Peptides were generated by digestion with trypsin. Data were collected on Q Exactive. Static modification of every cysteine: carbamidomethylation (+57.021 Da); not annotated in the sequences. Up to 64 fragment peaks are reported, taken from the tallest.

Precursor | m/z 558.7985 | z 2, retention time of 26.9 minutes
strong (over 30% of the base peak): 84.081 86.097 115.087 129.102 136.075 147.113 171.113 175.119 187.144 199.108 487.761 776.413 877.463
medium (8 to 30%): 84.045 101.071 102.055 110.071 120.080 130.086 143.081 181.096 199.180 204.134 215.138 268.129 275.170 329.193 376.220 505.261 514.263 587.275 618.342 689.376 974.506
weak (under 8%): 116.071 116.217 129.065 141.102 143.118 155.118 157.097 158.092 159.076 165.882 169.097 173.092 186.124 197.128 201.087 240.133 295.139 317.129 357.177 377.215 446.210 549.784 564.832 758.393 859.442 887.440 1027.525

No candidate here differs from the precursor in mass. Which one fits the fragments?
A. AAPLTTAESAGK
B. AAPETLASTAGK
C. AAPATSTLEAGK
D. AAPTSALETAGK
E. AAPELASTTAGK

D, i.e. AAPTSALETAGK. Matched fragment ions of the b and y series: 8 for A, 9 for B, 9 for C, 13 for D and 9 for E.

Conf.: very strong, 99%
What each peak is: 84.045 [imm E-H2O], 84.081 [imm K-NH3], 86.097 [imm L/I], 101.071 [int. AG-CO], 102.055 [imm E], 115.087 [a2], 129.065 [int. AG], 129.102 [y1-H2O], 130.086 [y1-NH3], 141.102 [int. AP-CO], 143.081 [b2], 147.113 [y1], 159.076 [int. SA], 169.097 [int. AP], 171.113 [int. PT-CO], 173.092 [int. TA], 181.096 [int. PT-H2O], 186.124 [y2-H2O], 199.108 [int. PT], 204.134 [y2], 240.133 [b3], 275.170 [y3], 357.177 [int. APTS], 376.220 [y4], 487.761 [y10^2], 505.261 [y5], 549.784 [precursor-H2O^2], 618.342 [y6], 689.376 [y7], 758.393 [y8-H2O], 776.413 [y8], 859.442 [y9-H2O], 877.463 [y9], 974.506 [y10]